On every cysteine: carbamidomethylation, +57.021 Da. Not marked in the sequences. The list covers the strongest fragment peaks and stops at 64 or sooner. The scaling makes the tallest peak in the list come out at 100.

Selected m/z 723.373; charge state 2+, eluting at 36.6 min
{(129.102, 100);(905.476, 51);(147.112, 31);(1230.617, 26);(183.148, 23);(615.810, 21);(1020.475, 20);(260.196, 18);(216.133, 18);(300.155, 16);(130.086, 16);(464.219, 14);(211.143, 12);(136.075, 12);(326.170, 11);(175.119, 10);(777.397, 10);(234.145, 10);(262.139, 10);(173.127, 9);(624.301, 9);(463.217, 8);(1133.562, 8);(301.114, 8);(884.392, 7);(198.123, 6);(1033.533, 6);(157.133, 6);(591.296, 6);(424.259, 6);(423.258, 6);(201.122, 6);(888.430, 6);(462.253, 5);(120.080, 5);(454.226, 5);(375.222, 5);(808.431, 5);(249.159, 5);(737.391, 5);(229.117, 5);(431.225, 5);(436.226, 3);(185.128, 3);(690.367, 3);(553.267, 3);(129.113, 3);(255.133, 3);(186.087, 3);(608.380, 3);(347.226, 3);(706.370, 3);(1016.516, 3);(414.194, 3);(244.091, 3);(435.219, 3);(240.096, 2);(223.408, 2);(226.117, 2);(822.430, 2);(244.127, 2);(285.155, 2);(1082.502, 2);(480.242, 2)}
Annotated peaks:
- y1 +K, 147.11
- y2 +S, 234.15
- y3 +L, 347.23
- y4 +D, 462.25
- y5 +E, 591.30
- y6 +V, 690.37
- y7 +S, 777.40
- y9 +DQ, 1020.48
- y10 +L, 1133.56
- y11 +P, 1230.62
- y11++, 615.81
- b2 +SK, 216.13
- y1-H2O, 129.10
- y1-NH3, 130.09
- y8-NH3, 888.43
- b2-H2O, 198.12
- b6-H2O++, 326.17
- b10-NH3, 1082.50
- internal-PLDQ, 454.23
Leading candidate: SKPLDQSVEDLSK
Reliability: high
Competing matches: none in contention
Modifications: none | Monoisotopic mass: 1444.7409 Da | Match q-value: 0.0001 | Protein's organism: Mus musculus | Precursor neutral mass: 1444.731 Da | Residues the ladder does not order: S1-K2, D5-Q6

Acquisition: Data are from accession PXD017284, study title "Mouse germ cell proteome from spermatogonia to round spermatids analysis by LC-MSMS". The sample analysed here came from Mus musculus. Experimental condition: material: male germ cells; fraction: fraction 1. The proteins underwent trypsin digestion. How were the spectra acquired? On Q Exactive HF, using HCD.